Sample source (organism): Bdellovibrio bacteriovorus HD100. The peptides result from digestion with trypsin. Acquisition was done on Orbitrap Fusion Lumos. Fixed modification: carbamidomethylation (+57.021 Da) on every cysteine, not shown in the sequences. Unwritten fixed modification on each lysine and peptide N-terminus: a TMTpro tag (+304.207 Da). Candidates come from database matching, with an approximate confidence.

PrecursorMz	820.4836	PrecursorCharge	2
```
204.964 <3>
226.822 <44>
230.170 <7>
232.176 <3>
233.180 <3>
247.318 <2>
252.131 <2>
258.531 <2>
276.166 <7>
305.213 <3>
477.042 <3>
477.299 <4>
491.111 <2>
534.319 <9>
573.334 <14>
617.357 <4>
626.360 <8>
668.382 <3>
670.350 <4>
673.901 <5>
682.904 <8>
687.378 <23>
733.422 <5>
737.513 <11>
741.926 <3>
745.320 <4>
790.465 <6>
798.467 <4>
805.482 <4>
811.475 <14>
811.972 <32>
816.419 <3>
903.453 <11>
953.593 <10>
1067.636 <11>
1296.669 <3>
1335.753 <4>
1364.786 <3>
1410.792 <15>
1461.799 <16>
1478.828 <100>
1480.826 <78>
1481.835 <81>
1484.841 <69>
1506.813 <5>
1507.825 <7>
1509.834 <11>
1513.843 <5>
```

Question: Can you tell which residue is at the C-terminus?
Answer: R, that is, arginine.

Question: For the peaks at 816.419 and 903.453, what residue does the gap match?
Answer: Here the gap is 87.034, a match for serine (S) with its residue mass of 87.032.

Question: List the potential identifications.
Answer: KSENPSITR [secure]

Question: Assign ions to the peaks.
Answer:
| m/z | ion |
|---|---|
| 276.166 | y_2 +TR |
| 573.334 | y_5 +PSI |
| 687.378 | y_6 +N |
| 816.419 | y_7 +E |
| 903.453 | y_8 +S |
| 737.513 | b_1 +K |
| 953.593 | b_3 +SE |
| 1067.636 | b_4 +N |
| 534.319 | b_4++ |
| 626.360 | b_6++ +PS |
| 1364.786 | b_7 +I |
| 682.904 | b_7++ |
| 733.422 | b_8++ +T |
| 670.350 | y_6-NH3 |
| 617.357 | b_6-H2O++ |
| 673.901 | b_7-H2O++ |
| 811.475 | parent-H2O++ |
| 811.972 | parent-NH3++ |
| 305.213 | intact tag |